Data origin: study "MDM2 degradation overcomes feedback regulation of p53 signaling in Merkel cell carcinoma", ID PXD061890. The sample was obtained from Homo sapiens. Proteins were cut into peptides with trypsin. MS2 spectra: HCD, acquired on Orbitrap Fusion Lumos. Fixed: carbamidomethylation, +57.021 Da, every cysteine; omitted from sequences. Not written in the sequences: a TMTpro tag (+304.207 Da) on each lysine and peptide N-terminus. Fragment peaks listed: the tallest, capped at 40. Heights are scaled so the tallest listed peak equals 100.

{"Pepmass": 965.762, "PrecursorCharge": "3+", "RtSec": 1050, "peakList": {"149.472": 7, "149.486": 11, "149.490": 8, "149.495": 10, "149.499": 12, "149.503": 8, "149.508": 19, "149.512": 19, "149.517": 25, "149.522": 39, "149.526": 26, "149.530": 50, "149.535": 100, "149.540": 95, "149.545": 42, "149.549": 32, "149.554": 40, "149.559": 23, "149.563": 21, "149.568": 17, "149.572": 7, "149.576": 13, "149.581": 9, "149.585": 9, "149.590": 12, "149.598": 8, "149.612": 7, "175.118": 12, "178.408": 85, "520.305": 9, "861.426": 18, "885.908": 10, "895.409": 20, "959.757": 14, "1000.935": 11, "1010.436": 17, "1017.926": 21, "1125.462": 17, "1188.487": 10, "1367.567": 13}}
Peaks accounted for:
175.118	y1 +R
895.409	y9
1010.436	y10 +D
1125.462	y11 +D
1017.926	y19^2
1188.487	y22^2 +PED
520.305	b2 +TN
861.426	b5 +PED
959.757	p-18^3
Call: TNPEDIYPSNPTDDDVSSGSSSER and a sodium ion in place of a proton (+21.982 Da), position not fixed by the fragments 0.40